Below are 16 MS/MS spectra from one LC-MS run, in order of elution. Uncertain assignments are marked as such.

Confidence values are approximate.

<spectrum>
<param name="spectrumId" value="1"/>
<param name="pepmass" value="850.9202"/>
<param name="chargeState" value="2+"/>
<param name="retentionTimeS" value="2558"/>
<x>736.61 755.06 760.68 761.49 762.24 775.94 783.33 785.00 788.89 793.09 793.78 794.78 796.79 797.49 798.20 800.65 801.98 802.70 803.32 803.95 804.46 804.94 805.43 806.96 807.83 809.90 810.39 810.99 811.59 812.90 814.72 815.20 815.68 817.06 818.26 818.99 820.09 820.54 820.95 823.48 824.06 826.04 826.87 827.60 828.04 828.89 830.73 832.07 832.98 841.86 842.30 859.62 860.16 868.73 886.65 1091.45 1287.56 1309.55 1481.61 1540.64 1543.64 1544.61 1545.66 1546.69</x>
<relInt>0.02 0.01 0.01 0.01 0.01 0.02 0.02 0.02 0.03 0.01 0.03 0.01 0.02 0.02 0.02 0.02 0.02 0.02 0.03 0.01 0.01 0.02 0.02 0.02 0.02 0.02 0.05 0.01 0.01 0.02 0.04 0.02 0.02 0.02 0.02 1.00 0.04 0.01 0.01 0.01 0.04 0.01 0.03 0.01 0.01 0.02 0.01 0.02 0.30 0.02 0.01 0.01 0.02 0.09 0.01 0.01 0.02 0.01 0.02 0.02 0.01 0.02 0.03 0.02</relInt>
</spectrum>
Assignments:
m/z 841.86: precursor-18^2
Proposed peptide: [+304.2071]-SAFSNQM[+15.9949]NSPAAR (tentative)

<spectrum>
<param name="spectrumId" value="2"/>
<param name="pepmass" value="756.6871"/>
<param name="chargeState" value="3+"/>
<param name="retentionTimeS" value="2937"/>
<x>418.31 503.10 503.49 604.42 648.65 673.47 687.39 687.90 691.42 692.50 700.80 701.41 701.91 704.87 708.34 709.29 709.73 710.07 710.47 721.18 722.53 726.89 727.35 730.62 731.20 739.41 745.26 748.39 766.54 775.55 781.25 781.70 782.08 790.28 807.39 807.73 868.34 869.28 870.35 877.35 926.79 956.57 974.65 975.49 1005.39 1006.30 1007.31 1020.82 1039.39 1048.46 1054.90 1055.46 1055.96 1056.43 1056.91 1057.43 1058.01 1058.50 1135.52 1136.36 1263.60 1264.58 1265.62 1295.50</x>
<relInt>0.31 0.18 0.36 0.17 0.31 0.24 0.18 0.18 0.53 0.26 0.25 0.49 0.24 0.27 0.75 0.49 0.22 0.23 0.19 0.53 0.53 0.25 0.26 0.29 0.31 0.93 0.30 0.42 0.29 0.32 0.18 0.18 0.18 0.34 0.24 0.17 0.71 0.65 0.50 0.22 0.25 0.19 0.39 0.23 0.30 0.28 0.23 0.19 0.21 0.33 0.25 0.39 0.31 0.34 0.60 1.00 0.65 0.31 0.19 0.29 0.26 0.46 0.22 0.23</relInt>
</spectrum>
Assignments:
m/z 708.34: y7
m/z 868.34: y8
m/z 691.42: b4
m/z 974.65: b7
m/z 503.49: y9^2
m/z 418.31: b1
m/z 1005.39: y9
m/z 1263.60: b9
m/z 692.50: b4 13C
m/z 700.80: b10^2
m/z 673.47: b4-18
m/z 975.49: b7 13C
m/z 956.57: b7-18
m/z 604.42: b3
Proposed peptide: [+304.2071]-LVSSPSVC[+57.0215]EHC[+57.0215]SGGC[+57.0215]ATR (good)

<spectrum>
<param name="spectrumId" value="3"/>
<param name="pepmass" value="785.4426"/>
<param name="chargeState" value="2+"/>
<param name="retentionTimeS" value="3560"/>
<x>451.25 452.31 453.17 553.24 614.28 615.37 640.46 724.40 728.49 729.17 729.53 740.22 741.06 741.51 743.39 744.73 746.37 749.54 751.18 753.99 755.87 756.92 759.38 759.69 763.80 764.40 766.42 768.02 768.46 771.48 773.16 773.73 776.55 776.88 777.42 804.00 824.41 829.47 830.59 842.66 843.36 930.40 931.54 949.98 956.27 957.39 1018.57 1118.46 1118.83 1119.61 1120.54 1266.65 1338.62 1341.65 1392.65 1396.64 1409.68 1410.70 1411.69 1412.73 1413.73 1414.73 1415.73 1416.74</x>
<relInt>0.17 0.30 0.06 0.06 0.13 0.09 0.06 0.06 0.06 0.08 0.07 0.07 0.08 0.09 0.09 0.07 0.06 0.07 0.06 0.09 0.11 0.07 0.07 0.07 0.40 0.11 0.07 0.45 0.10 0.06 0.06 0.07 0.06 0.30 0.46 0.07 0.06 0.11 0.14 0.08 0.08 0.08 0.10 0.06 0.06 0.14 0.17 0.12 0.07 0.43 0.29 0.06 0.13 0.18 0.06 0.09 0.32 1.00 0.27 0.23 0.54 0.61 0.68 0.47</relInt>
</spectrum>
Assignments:
m/z 777.42: precursor-17^2
m/z 1119.61: b7
m/z 776.88: precursor-18^2
m/z 452.31: b1
m/z 1120.54: b7 13C
m/z 451.25: y1
m/z 614.28: y2
m/z 1118.46: y7
m/z 829.47: y4
m/z 741.51: b4
m/z 930.40: y5
m/z 728.49: y3
m/z 453.17: b1 13C
m/z 824.41: b5-18
m/z 553.24: b2
m/z 640.46: b3
Proposed peptide: [+304.2071]-FTSTTNYK[+304.2071] (good)

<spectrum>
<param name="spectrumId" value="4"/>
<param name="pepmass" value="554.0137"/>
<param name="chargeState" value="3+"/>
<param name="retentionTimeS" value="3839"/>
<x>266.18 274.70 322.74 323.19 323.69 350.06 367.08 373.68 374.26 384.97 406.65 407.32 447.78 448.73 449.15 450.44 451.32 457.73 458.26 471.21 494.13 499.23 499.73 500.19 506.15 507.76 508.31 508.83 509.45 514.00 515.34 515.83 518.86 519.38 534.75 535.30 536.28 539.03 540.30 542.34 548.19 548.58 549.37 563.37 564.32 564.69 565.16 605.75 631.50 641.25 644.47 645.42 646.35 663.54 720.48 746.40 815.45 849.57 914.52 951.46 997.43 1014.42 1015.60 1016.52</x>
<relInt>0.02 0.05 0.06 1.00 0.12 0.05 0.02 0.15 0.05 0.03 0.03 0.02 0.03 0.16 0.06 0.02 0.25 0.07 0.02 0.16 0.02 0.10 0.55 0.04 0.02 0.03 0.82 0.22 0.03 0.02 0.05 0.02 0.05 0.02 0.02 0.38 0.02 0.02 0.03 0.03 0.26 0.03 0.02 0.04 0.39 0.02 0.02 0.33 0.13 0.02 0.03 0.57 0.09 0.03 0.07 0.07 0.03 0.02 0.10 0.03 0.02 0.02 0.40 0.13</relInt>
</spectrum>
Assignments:
m/z 323.19: y3^2
m/z 508.31: b8^2
m/z 645.42: y3
m/z 1015.60: b8
m/z 605.75: b10^2
m/z 451.32: y1
m/z 448.73: b7-18^2
m/z 373.68: y4^2
m/z 631.50: b4
m/z 1016.52: b8 13C
m/z 914.52: b7
m/z 499.23: b8-18^2
m/z 646.35: y3 13C
m/z 746.40: y4
m/z 274.70: y2^2
m/z 515.34: y7^2
m/z 815.45: b6
Proposed peptide: [+304.2071]-VVGAPSVTPPK[+304.2071] (firm)

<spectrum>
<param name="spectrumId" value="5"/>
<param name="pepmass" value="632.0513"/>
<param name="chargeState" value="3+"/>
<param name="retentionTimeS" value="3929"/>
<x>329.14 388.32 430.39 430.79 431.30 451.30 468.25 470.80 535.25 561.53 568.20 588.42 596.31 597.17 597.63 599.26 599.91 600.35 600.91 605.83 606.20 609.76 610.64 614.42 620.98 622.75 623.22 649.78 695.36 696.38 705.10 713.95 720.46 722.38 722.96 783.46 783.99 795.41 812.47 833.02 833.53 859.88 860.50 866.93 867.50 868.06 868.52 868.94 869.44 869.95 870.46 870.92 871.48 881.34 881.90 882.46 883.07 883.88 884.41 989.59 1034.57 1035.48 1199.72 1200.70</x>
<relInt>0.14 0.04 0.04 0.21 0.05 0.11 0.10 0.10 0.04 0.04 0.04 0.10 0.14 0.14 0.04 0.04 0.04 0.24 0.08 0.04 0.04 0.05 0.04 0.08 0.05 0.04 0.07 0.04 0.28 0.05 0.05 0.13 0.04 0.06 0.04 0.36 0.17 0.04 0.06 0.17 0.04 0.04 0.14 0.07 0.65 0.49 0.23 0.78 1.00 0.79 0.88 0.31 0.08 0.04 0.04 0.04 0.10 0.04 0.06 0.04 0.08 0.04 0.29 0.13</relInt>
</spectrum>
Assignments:
m/z 783.46: b8^2
m/z 1199.72: y8
m/z 695.36: b3
m/z 600.35: y8^2
m/z 430.79: y5^2
m/z 860.50: y5 or b10^2
m/z 596.31: b2
m/z 329.14: y3
m/z 713.95: y10^2
m/z 1200.70: y8 13C
m/z 468.25: b1
m/z 1034.57: b6
m/z 696.38: b3 13C
m/z 1035.48: b6 13C
m/z 649.78: y9^2
m/z 989.59: y6
Proposed peptide: [+304.2071]-YQVPIEVK[+304.2071]PGR (firm)

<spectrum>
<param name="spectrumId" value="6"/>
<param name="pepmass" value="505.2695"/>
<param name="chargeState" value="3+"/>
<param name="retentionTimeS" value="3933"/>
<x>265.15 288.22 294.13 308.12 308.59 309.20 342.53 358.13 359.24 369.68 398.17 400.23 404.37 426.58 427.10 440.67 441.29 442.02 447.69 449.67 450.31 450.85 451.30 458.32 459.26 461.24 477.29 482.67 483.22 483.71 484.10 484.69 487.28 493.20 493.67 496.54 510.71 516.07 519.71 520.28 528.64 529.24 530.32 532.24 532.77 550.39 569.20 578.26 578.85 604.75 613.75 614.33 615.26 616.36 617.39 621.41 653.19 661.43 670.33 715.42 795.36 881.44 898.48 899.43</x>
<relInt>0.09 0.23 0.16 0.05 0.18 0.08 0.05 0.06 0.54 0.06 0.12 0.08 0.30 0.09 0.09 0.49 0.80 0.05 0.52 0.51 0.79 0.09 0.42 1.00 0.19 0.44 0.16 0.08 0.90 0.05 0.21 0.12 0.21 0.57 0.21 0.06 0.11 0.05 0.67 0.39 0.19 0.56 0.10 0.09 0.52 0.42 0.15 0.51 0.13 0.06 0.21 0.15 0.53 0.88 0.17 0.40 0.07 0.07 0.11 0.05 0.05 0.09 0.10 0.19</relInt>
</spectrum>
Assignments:
m/z 458.32: y4
m/z 616.36: y6
m/z 450.31: y9^2
m/z 493.20: b9^2
m/z 359.24: y3
m/z 615.26: b5
m/z 449.67: b8^2
m/z 578.26: b11^2
m/z 288.22: y2
m/z 613.75: b12^2
m/z 528.64: b10^2
m/z 899.43: y9
m/z 459.26: y4 13C
m/z 617.39: y6 13C
m/z 670.33: b13^2
m/z 898.48: b8
m/z 265.15: y5^2
m/z 400.23: b7^2
m/z 661.43: b13-18^2
m/z 604.75: b12-18^2
m/z 358.13: y7^2
m/z 308.12: b5^2
m/z 715.42: y7
m/z 516.07: b4
Proposed peptide: AHC[+57.0215]FVPSVSAVALR (firm)

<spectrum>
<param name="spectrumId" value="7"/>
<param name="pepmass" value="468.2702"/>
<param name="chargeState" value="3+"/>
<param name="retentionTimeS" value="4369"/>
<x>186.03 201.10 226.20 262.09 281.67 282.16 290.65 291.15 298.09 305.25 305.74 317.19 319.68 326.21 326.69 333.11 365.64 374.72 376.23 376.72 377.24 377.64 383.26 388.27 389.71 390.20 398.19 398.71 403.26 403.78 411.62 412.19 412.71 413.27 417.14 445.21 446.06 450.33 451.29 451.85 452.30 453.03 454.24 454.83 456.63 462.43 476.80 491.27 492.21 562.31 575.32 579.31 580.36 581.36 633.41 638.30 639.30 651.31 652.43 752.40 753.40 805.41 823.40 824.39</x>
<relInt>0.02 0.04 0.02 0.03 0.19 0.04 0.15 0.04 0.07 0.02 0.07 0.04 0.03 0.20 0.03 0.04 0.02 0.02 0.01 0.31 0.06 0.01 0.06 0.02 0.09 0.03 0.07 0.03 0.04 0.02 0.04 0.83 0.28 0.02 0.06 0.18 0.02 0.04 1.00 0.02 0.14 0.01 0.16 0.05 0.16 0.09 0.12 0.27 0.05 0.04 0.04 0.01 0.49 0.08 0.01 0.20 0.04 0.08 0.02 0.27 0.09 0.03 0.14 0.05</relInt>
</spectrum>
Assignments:
m/z 451.29: y1
m/z 412.19: y4^2
m/z 580.36: b3
m/z 491.27: b2-18
m/z 290.65: b3^2
m/z 823.40: y4
m/z 462.43: precursor-18^3
m/z 581.36: b3 13C
m/z 492.21: b2-18 13C
m/z 824.39: y4 13C
m/z 562.31: b3-18
Proposed peptide: [+304.2071]-FGAWDAK[+304.2071] (good)

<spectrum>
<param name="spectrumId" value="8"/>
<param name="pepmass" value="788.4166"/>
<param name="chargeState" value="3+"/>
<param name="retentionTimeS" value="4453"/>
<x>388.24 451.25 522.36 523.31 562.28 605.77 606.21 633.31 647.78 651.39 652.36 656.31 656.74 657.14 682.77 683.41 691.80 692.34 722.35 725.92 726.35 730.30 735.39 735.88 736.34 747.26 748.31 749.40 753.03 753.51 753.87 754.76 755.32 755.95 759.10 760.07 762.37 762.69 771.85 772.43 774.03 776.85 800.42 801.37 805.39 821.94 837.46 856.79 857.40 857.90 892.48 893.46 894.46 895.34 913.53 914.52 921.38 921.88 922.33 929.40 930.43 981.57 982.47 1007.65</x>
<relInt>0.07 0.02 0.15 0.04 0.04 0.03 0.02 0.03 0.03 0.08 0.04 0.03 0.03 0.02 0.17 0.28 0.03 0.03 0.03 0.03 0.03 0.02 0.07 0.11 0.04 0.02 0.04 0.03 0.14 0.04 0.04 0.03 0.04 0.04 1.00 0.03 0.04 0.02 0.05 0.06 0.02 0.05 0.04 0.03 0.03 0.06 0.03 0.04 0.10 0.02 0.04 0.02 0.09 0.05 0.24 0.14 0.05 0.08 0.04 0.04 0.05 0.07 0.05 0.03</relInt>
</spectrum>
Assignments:
m/z 913.53: b6
m/z 682.77: b11-18^2
m/z 522.36: y2
m/z 914.52: b6 13C
m/z 735.88: b12^2
m/z 857.40: b15^2
m/z 894.46: y6
m/z 651.39: y3
m/z 981.57: y7
m/z 895.34: y6 13C
m/z 982.47: y7 13C
m/z 523.31: y2 13C
m/z 800.42: b5
m/z 722.35: y4
m/z 837.46: y5
Proposed peptide: [+304.2071]-YFGGALPEATASGDAEK[+304.2071]A (good)

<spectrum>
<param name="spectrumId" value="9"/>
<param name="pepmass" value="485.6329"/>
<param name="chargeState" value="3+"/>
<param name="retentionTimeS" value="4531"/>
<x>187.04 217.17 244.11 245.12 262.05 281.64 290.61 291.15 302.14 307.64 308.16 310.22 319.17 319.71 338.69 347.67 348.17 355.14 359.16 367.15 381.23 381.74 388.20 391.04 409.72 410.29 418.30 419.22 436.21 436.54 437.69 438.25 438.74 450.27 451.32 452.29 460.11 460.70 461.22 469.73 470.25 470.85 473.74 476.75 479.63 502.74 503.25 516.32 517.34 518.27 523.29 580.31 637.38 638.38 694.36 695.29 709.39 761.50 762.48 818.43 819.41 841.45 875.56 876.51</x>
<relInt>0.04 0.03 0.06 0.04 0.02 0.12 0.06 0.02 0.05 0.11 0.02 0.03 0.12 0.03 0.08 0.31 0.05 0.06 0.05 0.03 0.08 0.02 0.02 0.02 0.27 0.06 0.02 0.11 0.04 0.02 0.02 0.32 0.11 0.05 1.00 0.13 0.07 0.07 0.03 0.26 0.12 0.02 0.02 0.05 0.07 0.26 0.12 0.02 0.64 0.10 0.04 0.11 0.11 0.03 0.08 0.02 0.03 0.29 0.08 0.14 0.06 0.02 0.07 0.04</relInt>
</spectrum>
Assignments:
m/z 451.32: y1
m/z 517.34: b2
m/z 438.25: b6^2
m/z 347.67: y4^2
m/z 761.50: b4
m/z 409.72: b5^2
m/z 502.74: b7^2
m/z 469.73: y6^2
m/z 818.43: b5
m/z 452.29: y1 13C
m/z 319.17: y3^2
m/z 580.31: y2
m/z 637.38: y3
m/z 518.27: b2 13C
m/z 381.23: b4^2
m/z 338.69: y4-18^2
m/z 762.48: b4 13C
m/z 694.36: y4
m/z 875.56: b6
m/z 819.41: b5 13C
m/z 876.51: b6 13C
m/z 638.38: y3 13C
m/z 695.29: y4 13C
m/z 418.30: b1
m/z 841.45: y5
Proposed peptide: [+304.2071]-IVPFGGEK[+304.2071] (firm)

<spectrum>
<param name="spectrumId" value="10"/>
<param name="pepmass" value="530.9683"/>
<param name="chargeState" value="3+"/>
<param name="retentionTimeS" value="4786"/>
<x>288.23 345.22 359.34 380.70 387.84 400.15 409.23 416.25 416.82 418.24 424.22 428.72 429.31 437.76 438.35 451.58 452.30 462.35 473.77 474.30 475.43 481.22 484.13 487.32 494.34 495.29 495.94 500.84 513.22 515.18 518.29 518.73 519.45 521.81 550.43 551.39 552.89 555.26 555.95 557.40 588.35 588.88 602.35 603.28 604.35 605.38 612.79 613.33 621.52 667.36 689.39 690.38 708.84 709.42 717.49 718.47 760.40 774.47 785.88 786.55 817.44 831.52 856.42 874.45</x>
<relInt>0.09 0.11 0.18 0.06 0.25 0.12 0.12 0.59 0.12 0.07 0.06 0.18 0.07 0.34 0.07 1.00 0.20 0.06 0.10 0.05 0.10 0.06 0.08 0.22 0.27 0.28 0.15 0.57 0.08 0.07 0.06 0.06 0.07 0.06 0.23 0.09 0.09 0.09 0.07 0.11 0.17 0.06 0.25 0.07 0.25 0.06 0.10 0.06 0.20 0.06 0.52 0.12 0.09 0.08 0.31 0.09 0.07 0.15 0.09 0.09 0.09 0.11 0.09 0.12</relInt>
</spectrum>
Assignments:
m/z 451.58: b6^2
m/z 416.25: y3
m/z 689.39: y6
m/z 437.76: y9^2
m/z 717.49: b3
m/z 495.29: b7^2
m/z 494.34: y10^2
m/z 604.35: b2
m/z 602.35: y5
m/z 487.32: y4
m/z 588.35: b9^2
m/z 774.47: b4
m/z 409.23: y8^2
m/z 874.45: y9
m/z 690.38: y6 13C
m/z 345.22: y6^2
m/z 831.52: b5
m/z 552.89: b8^2
m/z 288.23: y2
m/z 817.44: y8
m/z 718.47: b3 13C
m/z 708.84: b11^2
m/z 603.28: y5 13C
m/z 760.40: y7
m/z 418.24: b1
m/z 605.38: b2 13C
m/z 380.70: y7^2
Proposed peptide: [+304.2071]-LWLGGASDAQLR (firm)

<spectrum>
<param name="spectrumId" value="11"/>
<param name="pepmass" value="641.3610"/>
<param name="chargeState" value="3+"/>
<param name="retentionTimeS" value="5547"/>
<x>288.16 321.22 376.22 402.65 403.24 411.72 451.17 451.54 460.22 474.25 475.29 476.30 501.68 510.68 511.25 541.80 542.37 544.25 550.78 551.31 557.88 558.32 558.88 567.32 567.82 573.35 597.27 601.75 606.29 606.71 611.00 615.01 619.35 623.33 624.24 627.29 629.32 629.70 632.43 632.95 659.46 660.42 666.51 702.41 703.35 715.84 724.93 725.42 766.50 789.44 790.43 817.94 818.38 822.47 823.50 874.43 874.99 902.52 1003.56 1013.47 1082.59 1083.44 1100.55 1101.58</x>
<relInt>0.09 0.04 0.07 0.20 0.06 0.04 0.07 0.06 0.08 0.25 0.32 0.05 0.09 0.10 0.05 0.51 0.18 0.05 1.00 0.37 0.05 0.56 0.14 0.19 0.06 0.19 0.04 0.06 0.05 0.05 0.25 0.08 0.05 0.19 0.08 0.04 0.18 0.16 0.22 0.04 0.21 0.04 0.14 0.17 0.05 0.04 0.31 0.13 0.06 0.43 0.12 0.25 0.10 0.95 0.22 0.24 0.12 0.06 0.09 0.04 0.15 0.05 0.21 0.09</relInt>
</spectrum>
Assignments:
m/z 550.78: y9^2
m/z 822.47: b5
m/z 558.32: b8-18^2
m/z 541.80: y9-18^2
m/z 789.44: y6
m/z 475.29: b2
m/z 611.00: b9^2
m/z 817.94: b12^2
m/z 474.25: y3
m/z 874.43: b13^2
m/z 823.50: b5 13C
m/z 632.43: y10^2
m/z 659.46: b4
m/z 1100.55: y9
m/z 623.33: y10-18^2
m/z 573.35: y4
m/z 567.32: b8^2
m/z 702.41: y5
m/z 1082.59: y9-18
m/z 666.51: b10-18^2
m/z 790.43: y6 13C
m/z 510.68: b7^2
m/z 288.16: y2
m/z 1003.56: y8
m/z 1101.58: y9 13C
m/z 460.22: b6^2
m/z 376.22: b1
m/z 902.52: y7
m/z 1083.44: y9-18 13C
m/z 703.35: y5 13C
m/z 476.30: b2 13C
m/z 660.42: b4 13C
Proposed peptide: [+304.2071]-AVPSYPTISEVWLR (firm)

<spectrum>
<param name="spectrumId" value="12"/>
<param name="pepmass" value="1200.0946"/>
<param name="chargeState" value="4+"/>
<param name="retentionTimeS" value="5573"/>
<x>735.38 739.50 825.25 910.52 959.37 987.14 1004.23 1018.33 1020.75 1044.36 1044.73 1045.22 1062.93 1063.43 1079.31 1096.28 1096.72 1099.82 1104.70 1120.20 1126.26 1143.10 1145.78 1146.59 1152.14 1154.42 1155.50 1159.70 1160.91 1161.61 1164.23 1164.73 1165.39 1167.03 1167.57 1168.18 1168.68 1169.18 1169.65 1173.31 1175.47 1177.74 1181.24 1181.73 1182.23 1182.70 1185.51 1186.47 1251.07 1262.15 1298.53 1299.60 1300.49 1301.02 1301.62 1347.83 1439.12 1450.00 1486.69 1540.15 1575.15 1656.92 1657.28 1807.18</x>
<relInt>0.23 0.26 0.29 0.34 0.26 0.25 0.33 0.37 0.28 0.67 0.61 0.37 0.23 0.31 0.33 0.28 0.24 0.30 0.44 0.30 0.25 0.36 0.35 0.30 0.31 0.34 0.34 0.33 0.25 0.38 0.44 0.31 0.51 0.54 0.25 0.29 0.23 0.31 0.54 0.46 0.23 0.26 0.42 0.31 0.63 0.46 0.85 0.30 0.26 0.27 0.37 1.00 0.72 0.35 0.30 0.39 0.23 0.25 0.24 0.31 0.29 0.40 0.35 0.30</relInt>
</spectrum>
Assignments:
m/z 1299.60: y8
m/z 1185.51: y7
m/z 1300.49: y8 13C
m/z 1063.43: b8
m/z 1186.47: y7 13C
m/z 1099.82: y15^2
m/z 1575.15: b25^2
m/z 825.25: y10^2
m/z 739.50: y3
m/z 1251.07: b19^2
m/z 987.14: y20^3
m/z 1167.57: y7-18
Proposed peptide: [+304.2071]-APDSLSSTEEFVDVGGGK[+304.2071]DVEFTTAYWNPADYC[+57.0215]QK[+304.2071] isolated at M+1 (fair)

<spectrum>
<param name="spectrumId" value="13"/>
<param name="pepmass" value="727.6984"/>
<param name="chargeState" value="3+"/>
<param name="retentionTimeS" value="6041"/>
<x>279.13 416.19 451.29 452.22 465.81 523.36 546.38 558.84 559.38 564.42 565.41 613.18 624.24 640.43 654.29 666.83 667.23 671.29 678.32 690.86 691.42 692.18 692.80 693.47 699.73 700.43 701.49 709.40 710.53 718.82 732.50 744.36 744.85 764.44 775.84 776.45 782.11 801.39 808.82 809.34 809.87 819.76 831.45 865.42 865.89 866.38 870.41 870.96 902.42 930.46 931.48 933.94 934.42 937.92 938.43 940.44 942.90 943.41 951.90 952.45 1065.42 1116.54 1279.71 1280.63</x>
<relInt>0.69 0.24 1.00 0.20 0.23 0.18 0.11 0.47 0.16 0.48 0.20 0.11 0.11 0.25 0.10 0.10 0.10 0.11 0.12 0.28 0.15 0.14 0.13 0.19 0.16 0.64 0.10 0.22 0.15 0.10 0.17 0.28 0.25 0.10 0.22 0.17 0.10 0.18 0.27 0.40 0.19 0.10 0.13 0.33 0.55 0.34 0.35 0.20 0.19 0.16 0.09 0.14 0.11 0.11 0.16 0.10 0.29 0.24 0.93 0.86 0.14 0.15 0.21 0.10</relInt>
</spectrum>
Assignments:
m/z 951.90: b14^2
m/z 279.13: y2
m/z 700.43: y6
m/z 558.84: b7^2
m/z 870.41: b13^2
m/z 690.86: b9^2
m/z 640.43: b8^2
m/z 1279.71: b8
m/z 902.42: y8
m/z 801.39: y7
m/z 732.50: b3
m/z 930.46: b5
m/z 1116.54: b7
m/z 1065.42: y9
m/z 831.45: b4
m/z 613.18: y5
m/z 546.38: b2
m/z 701.49: y6 13C
m/z 1280.63: b8 13C
m/z 931.48: b5 13C
Proposed peptide: [+304.2071]-IQWVVDAYTTSNGYPY (good)

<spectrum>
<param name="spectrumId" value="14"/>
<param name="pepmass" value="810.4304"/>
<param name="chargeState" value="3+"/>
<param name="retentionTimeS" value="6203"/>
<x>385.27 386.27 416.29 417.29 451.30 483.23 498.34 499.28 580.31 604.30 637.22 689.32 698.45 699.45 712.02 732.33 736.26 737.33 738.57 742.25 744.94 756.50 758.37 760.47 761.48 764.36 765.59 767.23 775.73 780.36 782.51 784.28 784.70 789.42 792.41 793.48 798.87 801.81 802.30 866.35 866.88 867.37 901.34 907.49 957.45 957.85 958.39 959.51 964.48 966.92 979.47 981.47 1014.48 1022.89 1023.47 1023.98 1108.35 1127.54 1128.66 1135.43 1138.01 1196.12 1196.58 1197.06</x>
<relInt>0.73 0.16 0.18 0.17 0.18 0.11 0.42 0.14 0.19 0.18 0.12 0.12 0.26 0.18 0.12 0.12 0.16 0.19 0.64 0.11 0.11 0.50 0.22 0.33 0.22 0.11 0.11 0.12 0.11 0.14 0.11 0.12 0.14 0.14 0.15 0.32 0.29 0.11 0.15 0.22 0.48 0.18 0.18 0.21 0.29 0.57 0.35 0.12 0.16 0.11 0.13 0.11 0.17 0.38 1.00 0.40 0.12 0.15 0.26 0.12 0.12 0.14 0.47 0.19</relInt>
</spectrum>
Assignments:
m/z 1023.47: b16^2
m/z 385.27: y3
m/z 866.88: b13^2
m/z 498.34: y4
m/z 760.47: b5
m/z 793.48: y7-18
m/z 698.45: y6
m/z 907.49: b6
m/z 386.27: y3 13C
m/z 736.26: b11^2
m/z 964.48: b7
m/z 1127.54: b8
m/z 499.28: y4 13C
Proposed peptide: [+304.2071]-AQAGQFGYN[+0.9840]NDFLSLLPLR (tentative); else [+304.2071]-AQAGQFGYNN[+0.9840]DFLSLLPLR (speculative)
Same sequence; the site is what is uncertain.

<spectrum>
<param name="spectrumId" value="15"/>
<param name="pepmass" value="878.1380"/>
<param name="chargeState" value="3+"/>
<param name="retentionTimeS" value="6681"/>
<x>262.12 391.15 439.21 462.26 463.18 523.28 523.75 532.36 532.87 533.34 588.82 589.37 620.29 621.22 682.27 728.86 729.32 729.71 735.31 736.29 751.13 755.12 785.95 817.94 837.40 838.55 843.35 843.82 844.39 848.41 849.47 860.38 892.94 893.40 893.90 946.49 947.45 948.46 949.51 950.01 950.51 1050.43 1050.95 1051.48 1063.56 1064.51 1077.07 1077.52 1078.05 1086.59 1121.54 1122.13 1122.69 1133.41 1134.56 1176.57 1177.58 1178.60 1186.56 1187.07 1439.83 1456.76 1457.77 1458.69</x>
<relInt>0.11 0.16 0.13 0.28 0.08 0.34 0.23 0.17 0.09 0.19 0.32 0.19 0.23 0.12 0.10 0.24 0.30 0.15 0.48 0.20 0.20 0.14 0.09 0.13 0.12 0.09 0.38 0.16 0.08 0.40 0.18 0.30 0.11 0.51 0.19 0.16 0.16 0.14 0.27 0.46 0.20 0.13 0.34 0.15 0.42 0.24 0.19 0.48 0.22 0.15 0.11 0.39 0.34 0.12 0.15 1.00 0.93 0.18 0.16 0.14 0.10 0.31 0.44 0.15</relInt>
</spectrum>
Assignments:
m/z 1176.57: b9
m/z 1177.58: b9 13C
m/z 893.40: b15^2
m/z 735.31: y7
m/z 950.01: b16^2
m/z 1063.56: b8
m/z 848.41: y8
m/z 843.35: b14^2
m/z 1050.95: b18^2
m/z 588.82: b9^2
m/z 1456.76: y14
m/z 729.32: y14^2
m/z 462.26: y4
m/z 620.29: y6
m/z 736.29: y7 13C
m/z 1077.07: b19-18^2
m/z 533.34: y5
m/z 947.45: y9
m/z 946.49: b7-18
m/z 391.15: y3
m/z 1086.59: b19^2
m/z 621.22: y6 13C
m/z 1133.41: y11
m/z 1121.54: b20^2 or y22^2
m/z 262.12: y2
m/z 463.18: y4 13C
Proposed peptide: [+304.2071]-SLEGGESVIPLLDAVIDSAAESR (firm)

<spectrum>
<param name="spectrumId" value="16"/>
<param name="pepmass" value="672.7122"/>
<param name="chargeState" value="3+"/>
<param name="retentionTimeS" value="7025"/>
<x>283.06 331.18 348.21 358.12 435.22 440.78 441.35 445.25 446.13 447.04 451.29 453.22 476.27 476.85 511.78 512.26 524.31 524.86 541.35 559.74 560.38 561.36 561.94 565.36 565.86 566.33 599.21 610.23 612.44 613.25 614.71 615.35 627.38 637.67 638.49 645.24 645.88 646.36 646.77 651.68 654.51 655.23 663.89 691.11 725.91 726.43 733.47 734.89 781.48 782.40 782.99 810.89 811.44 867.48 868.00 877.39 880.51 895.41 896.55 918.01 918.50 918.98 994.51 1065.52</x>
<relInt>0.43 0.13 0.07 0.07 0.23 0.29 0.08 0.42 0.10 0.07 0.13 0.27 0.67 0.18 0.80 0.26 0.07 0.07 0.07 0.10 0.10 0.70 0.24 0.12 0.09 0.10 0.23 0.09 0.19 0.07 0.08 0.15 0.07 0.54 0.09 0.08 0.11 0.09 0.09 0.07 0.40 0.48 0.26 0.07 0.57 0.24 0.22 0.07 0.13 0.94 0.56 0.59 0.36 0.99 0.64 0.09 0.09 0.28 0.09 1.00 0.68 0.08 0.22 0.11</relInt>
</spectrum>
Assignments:
m/z 918.01: b15^2
m/z 867.48: b14^2
m/z 782.40: b12^2
m/z 561.36: b8^2
m/z 810.89: b13^2
m/z 725.91: b11^2
m/z 283.06: y2
m/z 895.41: y8
m/z 453.22: y4
m/z 435.22: y4-18
m/z 994.51: y9
m/z 733.47: b4
m/z 1065.52: y10
m/z 880.51: b5
m/z 896.55: y8 13C
m/z 524.31: y10-18^2
Proposed peptide: [+304.2071]-TITLFAAVDDVLGLTY (good)

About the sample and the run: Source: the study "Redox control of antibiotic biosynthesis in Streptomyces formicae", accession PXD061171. Sample species: Streptomyces formicae. Experimental condition: material: whole-cell biomass; medium: SFM agar; time: 5 days growth. Digest: trypsin. Mass spectrometer: Orbitrap Eclipse. Fragmentation method: CID. The fragment scans are low resolution (about ±0.5 m/z).